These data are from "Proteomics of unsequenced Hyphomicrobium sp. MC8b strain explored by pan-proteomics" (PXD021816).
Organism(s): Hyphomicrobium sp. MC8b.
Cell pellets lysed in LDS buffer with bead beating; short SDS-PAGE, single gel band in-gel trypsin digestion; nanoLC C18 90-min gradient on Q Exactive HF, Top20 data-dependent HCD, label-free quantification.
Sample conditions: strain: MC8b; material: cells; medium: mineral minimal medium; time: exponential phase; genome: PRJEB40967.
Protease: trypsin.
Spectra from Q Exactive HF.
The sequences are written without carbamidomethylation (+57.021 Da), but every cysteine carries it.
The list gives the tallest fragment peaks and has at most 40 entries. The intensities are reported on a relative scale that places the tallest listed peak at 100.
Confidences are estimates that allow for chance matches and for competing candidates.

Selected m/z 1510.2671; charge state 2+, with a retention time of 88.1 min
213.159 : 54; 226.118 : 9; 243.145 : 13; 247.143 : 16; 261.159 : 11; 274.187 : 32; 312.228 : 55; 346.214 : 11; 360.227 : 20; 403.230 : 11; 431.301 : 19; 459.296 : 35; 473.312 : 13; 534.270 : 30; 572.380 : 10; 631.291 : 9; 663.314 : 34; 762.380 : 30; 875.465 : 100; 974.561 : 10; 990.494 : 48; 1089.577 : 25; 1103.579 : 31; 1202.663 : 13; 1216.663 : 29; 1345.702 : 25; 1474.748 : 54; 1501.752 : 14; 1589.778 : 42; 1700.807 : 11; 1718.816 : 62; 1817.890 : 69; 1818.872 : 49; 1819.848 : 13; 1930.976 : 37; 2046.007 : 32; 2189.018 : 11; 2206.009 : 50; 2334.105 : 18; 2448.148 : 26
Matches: {"IVVFLNKCDIVEDEELLDLVEMEVR": "secure"}
Modifications: only the fixed ones; Formula: C133H219N31O44S2; Mass error: -3.2 ppm; Matched intensity: 91%; Cleavages seen: 22 of 24; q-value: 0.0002; Protein match: Elongation factor Tu (tuf, A0A1I7ND00); Protein positions: 137-161; Residues the ladder does not order: I1-V2, V24-R25
Peak assignments:
213.159 : 54 <b_2+>; 226.118 : 9 <?>; 243.145 : 13 <NK internal>; 247.143 : 16 <VF internal>; 261.159 : 11 <FL internal>; 274.187 : 32 <y_2+>; 312.228 : 55 <b_3+>; 346.214 : 11 <VVF internal>; 360.227 : 20 <VFL internal>; 403.230 : 11 <y_3+>; 431.301 : 19 <a_4+>; 459.296 : 35 <b_4+>; 473.312 : 13 <?>; 534.270 : 30 <y_4+>; 572.380 : 10 <b_5+>; 631.291 : 9 <?>; 663.314 : 34 <y_5+>; 762.380 : 30 <y_6+>; 875.465 : 100 <y_7+>; 974.561 : 10 <?>; 990.494 : 48 <y_8+>; 1089.577 : 25 <b_9+>; 1103.579 : 31 <y_9+>; 1202.663 : 13 <b_10+>; 1216.663 : 29 <y_10+>; 1345.702 : 25 <y_11+>; 1474.748 : 54 <y_12+>; 1501.752 : 14 <parent-NH3++>; 1589.778 : 42 <y_13+>; 1700.807 : 11 <y_14-H2O+>; 1718.816 : 62 <y_14+>; 1817.890 : 69 <y_15+>; 1818.872 : 49 <?>; 1819.848 : 13 <?>; 1930.976 : 37 <y_16+>; 2046.007 : 32 <y_17+>; 2189.018 : 11 <y_18-NH3+>; 2206.009 : 50 <y_18+>; 2334.105 : 18 <y_19+>; 2448.148 : 26 <y_20+>